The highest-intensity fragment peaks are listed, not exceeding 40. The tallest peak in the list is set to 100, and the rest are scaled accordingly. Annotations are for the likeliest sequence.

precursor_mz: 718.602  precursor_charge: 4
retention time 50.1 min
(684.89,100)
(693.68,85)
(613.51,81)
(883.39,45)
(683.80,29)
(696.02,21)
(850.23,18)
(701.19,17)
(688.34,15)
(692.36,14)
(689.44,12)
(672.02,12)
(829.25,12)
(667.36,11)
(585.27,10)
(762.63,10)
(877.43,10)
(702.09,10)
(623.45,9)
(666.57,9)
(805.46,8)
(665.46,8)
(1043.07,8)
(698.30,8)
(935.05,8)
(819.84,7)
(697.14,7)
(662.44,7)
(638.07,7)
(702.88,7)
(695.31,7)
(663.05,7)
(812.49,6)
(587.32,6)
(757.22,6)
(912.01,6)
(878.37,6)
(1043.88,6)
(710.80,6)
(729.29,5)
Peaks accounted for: 587.32 (y5), 688.34 (y6), 819.84 (b13^2), 1043.07 (b17^2), 762.63 (b19^3), 829.25 (b21^3), 877.43 (b14^2 or y22^3)
Interpretation: (cam)-KGYFEDRRPSANC(cam)DPYAVTEAIVR, very low, 25%
Observed mass: 2870.379 Da

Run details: Experimental condition: material: liver. Peptides were produced with trypsin as the protease. Fragmentation = CID. The fragment scans are low resolution (about ±0.5 m/z).